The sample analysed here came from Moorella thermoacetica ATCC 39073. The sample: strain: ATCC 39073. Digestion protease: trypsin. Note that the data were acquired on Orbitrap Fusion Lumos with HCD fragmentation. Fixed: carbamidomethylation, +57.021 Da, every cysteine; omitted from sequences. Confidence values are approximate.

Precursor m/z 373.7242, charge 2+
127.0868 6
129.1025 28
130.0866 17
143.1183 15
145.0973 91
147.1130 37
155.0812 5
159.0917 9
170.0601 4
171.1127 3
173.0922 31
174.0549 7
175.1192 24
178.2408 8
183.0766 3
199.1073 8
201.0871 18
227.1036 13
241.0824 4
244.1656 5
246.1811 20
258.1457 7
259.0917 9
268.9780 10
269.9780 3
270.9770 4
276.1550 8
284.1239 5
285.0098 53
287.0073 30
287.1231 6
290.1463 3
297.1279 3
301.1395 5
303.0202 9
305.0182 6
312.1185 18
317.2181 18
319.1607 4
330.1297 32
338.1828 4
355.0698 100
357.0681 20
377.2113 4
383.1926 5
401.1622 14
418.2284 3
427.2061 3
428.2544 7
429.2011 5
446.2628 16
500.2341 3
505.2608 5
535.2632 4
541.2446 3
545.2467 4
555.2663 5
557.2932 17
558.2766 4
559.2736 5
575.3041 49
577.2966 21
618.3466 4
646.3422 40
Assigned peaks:
y1 +K: 147.1130
y3 +GD: 319.1607
y4 +V: 418.2284
y5 +S: 505.2608
y6 +I: 618.3466
y1-H2O: 129.1025
y1-NH3: 130.0866
Top hit: KISVGDK
Confidence: probable, 90%
Also possible: -
Molecular formula: C32H59N9O11; Bond coverage: 5 of 6; Observed mass: 745.434 Da
Likely co-fragmented peptide: TAEEAVK, 2+, precursor 374.20. Ions: b2 173.0922, y2 246.1811, y3 317.2181, y4 446.2628, y5 575.3041, y6 646.3422